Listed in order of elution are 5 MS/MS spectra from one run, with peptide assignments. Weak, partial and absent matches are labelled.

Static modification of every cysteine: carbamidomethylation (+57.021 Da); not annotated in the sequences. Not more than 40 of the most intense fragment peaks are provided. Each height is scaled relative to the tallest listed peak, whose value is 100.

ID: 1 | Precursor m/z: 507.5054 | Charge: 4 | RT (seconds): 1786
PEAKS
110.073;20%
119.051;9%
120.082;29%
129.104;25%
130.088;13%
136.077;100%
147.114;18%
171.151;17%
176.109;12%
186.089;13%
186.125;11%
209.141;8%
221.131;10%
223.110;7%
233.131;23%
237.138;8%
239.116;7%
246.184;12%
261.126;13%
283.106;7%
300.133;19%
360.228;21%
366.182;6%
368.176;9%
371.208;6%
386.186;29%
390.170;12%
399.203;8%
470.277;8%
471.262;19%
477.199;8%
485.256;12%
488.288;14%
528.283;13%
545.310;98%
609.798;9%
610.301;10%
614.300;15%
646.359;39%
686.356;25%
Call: FTHVEKPYESYTGQNVK
P(correct): 99%
Cleavages seen: 10 of 16; Protein: Vacuolar protein sorting-associated protein 26B (VPS26B, Q4G0F5); Taxon: Homo sapiens; Neutral mass: 2025.992 Da
Marked peaks:
imm. H: 110.073
imm. F: 120.082
y1-H2O: 129.104
y1-NH3: 130.088
imm. Y: 136.077
y1: 147.114
int. GQ: 186.089
int. HV-CO: 209.141
a2: 221.131
int. PY-CO: 233.131
int. HV: 237.138
int. TH: 239.116
y2: 246.184
int. PY: 261.126
int. GQN: 300.133
y3: 360.228
int. HVE: 366.182
b3-H2O: 368.176
b3: 386.186
int. PYE: 390.170
int. GQNV: 399.203
y4-H2O: 470.277
y4-NH3: 471.262
int. PYES: 477.199
b4: 485.256
y4: 488.288
y5-NH3: 528.283
y5: 545.310
b10(2+): 609.798
b10(2+)+i: 610.301
b5: 614.300
y6: 646.359

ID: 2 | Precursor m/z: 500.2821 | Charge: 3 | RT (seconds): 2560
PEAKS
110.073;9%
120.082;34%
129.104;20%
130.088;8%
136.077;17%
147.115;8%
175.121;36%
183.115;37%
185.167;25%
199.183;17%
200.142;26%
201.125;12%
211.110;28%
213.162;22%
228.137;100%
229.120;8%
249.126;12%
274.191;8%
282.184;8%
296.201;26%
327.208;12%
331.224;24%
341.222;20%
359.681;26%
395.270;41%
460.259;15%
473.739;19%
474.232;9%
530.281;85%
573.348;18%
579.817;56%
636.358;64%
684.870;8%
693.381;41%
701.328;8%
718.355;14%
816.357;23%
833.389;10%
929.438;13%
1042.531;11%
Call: LNLVLIDEEERR
P(correct): 99%
Cleavages seen: 9 of 11; Protein: Vacuolar protein sorting-associated protein 26B (VPS26B, Q4G0F5); Taxon: Homo sapiens; Neutral mass: 1497.824 Da
Marked peaks:
y1: 175.121
int. LV-CO: 185.167
a2: 200.142
int. ID-CO: 201.125
b2-NH3: 211.110
int. LV: 213.162
b2: 228.137
int. ID: 229.120
int. NLV: 327.208
y2: 331.224
b3: 341.222
y5(2+): 359.681
y7(2+): 473.739
y8(2+): 530.281
y9(2+): 579.817
y10(2+): 636.358
y11-NH3(2+): 684.870
y11(2+): 693.381
y5-NH3: 701.328
y5: 718.355
y6-NH3: 816.357
y6: 833.389
y7-NH3: 929.438
y8-NH3: 1042.531

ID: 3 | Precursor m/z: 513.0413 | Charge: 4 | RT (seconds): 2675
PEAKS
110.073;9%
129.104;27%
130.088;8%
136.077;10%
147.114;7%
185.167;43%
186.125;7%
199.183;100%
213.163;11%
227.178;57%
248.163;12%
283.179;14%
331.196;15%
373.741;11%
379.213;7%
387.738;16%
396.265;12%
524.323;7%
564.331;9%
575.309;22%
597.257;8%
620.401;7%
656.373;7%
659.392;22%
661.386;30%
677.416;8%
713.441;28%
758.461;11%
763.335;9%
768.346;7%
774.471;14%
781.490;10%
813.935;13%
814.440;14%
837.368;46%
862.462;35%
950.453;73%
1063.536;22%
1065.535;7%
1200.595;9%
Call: LLHSLVGQHILSVQ(deam)QFTK
P(correct): 20%
Competing matches: LLHSLVGQ(deam)HILSVQQFTK (prob. 15%); LLHSLVGQHILSVQQ(deam)FTK (prob. 15%); LLHSLVGQHILSVQQFTK as its M+1 isotope (prob. 10%)
Neutral mass: 2048.136 Da
Marked peaks under the best match:
imm. H: 110.073
y1-H2O: 129.104
y1-NH3: 130.088
y1: 147.114
a2: 199.183
b2: 227.178
y2: 248.163

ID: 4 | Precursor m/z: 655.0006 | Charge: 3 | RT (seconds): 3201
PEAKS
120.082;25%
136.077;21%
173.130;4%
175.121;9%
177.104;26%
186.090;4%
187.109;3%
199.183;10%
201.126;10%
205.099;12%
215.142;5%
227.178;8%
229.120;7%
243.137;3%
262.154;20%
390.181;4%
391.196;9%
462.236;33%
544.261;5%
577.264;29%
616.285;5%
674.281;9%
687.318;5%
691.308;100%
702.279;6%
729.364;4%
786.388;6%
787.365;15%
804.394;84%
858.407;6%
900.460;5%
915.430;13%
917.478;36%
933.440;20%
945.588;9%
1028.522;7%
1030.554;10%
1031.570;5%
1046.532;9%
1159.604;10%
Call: GFGQSVEVEILLNDAESR
P(correct): 99%
Cleavages seen: 12 of 17; Protein: Vacuolar protein sorting-associated protein 26B (VPS26B, Q4G0F5); Taxon: Homo sapiens; Neutral mass: 1961.980 Da
Marked peaks:
imm. F: 120.082
y1: 175.121
a2: 177.104
int. GQ: 186.090
int. SV: 187.109
int. IL-CO: 199.183
int. VE-CO: 201.126
b2: 205.099
int. EI-CO: 215.142
int. IL: 227.178
int. VE: 229.120
int. EI: 243.137
y2: 262.154
b4: 390.181
y3: 391.196
y4: 462.236
y5: 577.264
y6-NH3: 674.281
b7-H2O: 687.318
y6: 691.308
b8-H2O: 786.388
b8-NH3: 787.365
b8: 804.394
y8-NH3: 900.460
b9-H2O: 915.430
y8: 917.478
b9: 933.440
b10-H2O: 1028.522
b10: 1046.532
b11: 1159.604

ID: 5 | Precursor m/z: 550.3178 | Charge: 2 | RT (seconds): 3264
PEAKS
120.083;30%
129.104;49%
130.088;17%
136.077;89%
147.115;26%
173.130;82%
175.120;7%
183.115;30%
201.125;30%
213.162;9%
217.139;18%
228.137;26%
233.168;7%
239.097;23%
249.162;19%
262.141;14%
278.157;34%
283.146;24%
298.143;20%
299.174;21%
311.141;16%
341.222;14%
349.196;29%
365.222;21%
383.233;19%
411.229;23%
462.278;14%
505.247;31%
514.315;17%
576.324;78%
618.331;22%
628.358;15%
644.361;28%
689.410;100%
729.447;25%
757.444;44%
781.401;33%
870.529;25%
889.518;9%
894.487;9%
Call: (pyro)-QVSLINLAMK
P(correct): 99%
Cleavages seen: 7 of 9; Protein: Vacuolar protein sorting-associated protein 35 (VPS35, Q96QK1); Taxon: Homo sapiens; Neutral mass: 1098.621 Da
Marked peaks:
y1-H2O: 129.104
y1-NH3: 130.088
y1: 147.115
a2: 183.115
y2: 278.157
b3: 298.143
int. NLA: 299.174
int. LIN: 341.222
y3: 349.196
a4: 383.233
b4: 411.229
y4: 462.278
y5: 576.324
y6: 689.410

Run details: In terms of species, the sample is from Homo sapiens. Method used for fragmentation: HCD.